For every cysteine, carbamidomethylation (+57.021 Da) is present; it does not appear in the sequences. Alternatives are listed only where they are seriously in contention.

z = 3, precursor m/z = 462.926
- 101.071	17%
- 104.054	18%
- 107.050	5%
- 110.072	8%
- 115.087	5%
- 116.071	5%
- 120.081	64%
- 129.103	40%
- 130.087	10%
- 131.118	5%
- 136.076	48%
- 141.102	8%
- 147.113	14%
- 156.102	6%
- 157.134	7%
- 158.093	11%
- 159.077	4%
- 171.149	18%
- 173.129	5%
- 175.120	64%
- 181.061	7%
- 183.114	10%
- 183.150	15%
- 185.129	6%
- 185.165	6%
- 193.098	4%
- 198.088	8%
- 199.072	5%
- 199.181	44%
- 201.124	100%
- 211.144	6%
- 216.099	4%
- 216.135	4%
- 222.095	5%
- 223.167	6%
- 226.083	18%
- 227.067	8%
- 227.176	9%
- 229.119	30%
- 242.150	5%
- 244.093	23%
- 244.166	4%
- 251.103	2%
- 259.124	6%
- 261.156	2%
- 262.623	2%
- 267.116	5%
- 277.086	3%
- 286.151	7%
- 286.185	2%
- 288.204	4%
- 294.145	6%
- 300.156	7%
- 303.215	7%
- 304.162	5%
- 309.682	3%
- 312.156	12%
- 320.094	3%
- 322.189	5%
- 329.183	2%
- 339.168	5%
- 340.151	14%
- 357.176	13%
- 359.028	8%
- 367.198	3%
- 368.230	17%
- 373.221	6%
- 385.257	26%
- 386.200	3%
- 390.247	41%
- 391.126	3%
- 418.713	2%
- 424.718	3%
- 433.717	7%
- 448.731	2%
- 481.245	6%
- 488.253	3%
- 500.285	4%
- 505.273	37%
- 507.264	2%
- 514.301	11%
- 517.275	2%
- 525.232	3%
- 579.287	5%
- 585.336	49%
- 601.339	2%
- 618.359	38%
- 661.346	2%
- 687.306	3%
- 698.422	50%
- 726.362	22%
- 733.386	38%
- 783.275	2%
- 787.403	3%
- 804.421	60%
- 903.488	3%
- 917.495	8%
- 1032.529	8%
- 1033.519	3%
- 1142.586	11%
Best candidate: LLQDIADIDSKR, almost certain
Chemical formula: C59H103N17O21; Monoisotopic mass: 1385.7514 Da; Bonds covered: 9 of 11; Neutral mass: 1385.756 Da; Order not fixed by the main ion series: D4-I5
Peak assignments: Q immonium at 101.07, y1-NH3 at 158.09, y1 at 175.12, a2 at 199.18, b2 at 227.18, y2-NH3 at 286.19, int(DIA) at 300.16, y2 at 303.22, y5 2+ at 309.68, int(LQD) at 357.18, y6 2+ at 367.20, y3-NH3 at 373.22, y3 at 390.25, y4-NH3 at 488.25, y4 at 505.27, y5-NH3 at 601.34, y5 at 618.36, y6 at 733.39, y7-NH3 at 787.40, y7 at 804.42, y9 at 1032.53, y10-H2O at 1142.59
Probable co-eluting peptide: DIIAEPIR, charge 2, m/z 463.77; its peaks: b2 at 229.12, y2 at 288.20, y3 at 385.26, y4 at 514.30, y5 at 585.34, y6 at 698.42

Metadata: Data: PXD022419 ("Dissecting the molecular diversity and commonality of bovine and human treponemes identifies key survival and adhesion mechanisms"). Sample conditions: material: cell pellet. Digestion protease: trypsin. The measurements were made on Q Exactive.